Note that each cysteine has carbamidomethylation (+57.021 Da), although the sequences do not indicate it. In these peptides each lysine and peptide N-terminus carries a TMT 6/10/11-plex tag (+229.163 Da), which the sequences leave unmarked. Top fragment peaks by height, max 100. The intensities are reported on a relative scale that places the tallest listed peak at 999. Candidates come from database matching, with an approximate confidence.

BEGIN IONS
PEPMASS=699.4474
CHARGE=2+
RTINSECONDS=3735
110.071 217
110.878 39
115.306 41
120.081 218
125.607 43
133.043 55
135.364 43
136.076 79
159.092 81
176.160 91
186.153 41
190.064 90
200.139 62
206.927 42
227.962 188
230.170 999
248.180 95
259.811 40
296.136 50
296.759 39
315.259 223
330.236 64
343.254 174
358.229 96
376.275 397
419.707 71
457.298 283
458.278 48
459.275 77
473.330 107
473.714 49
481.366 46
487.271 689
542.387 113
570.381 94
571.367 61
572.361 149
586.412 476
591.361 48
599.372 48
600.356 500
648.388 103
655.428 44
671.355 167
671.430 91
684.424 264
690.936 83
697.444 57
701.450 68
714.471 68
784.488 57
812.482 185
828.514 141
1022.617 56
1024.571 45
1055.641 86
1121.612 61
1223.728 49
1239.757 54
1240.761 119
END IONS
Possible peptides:
#1 ININQPLK (prob. 99%)
Molecular formula: C58[13C]8H114N14[15N]2O16
Calculated monoisotopic mass: 1396.8808 Da
Mass error: -0.4 ppm
Intensity explained: 46%
Bonds covered: 6 of 7
Measured neutral mass: 1396.880 Da
Fragment ions: 230.170 (tag ion); 315.259 (a1+); 343.254 (b1+); 376.275 (y1+); 457.298 (b2+); 542.387 (a3+); 570.381 (b3+); 586.412 (y3+); 684.424 (b4+); 690.936 (precursor-NH3++); 697.444 (y4-NH3+); 714.471 (y4+); 784.488 (a5+); 812.482 (b5+); 828.514 (y5+); 1022.617 (b7+); 1055.641 (y7+)

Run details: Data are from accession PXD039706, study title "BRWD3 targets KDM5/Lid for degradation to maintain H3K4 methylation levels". The sample was prepared from Drosophila melanogaster. The study asks how the Cul4-DDB1 substrate receptor BRWD3 controls H3K4 methylation in Drosophila. Anti-HA immunoprecipitates from embryos expressing BRWD3-HA and from Oregon-R control embryos (three biological replicates each) were TMT-labelled, pooled and analysed together to find BRWD3 interactors. Experimental condition: material: embryos; time: 18-24 h after egg laying; extract: anti-HA immunoprecipitation; mixed conditions: BRWD3-HA IP and Oregon-R control IP, 3 replicates each. Protein cleavage by trypsin. Fragmentation: HCD; instrument: Orbitrap Fusion.